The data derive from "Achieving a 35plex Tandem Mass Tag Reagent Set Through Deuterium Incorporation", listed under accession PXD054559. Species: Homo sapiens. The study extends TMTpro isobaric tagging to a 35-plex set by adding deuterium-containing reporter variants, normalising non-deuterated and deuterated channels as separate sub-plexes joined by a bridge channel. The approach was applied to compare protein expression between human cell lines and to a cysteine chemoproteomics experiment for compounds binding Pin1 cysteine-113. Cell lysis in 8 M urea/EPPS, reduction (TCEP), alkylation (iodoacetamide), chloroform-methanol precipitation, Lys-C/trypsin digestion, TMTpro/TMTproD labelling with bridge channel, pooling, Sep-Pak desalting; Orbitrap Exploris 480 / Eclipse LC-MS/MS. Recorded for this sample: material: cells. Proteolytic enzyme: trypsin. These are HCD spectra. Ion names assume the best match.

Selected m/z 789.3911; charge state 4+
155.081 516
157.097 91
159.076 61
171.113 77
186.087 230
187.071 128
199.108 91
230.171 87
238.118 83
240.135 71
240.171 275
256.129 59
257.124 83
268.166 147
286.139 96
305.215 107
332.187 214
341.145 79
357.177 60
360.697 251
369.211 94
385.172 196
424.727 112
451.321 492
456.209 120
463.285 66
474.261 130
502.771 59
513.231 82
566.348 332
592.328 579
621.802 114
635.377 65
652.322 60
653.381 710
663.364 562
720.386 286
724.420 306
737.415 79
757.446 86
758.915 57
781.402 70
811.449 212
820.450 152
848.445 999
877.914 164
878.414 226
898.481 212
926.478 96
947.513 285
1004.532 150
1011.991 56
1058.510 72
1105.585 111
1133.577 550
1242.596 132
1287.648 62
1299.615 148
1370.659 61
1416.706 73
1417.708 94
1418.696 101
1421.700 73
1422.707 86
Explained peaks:
int. PG: 155.08
int. VG: 157.10
int. TG: 159.08
int. GI: 171.11
int. GQ: 186.09
int. GE: 187.07
int. PT: 199.11
int. PTG-H2O: 238.12
int. PTG: 256.13
int. AGQ: 257.12
int. PGI: 268.17
int. VGE: 286.14
intact tag: 305.22
int. GEPG: 341.15
int. GIPT: 369.21
int. PTGE: 385.17
y1: 451.32
int. PTGEA: 456.21
b2: 463.29
int. PTGEAG: 513.23
y2: 566.35
b3: 592.33
y9(2+): 621.80
y3: 653.38
b4: 663.36
b5: 720.39
y4: 724.42
y5: 811.45
a6: 820.45
b6: 848.45
y15(2+): 877.91
y15(2+) iso1: 878.41
y6: 898.48
b7: 947.51
b8: 1004.53
y7: 1058.51
a9: 1105.59
b9: 1133.58
y9: 1242.60
b11: 1287.65
y10: 1299.62
y11: 1370.66
Candidates, best first:
#1 [TMTpro]-GTEAGQVGEPGIPTGEAGPSC[Carbamidomethyl]SSASDK[TMTpro], high, 99%
Modifications: a TMTpro tag on the N-terminus, carbamidomethylation on C21 and a TMTpro tag on K27
Precursor mass error: -0.9 ppm
Bonds covered: 20 of 26
Protein: Protein phosphatase 1G (PPM1G, O15355)
Position in protein: 221-247
Taxon: Homo sapiens
Precursor neutral mass: 3153.535 Da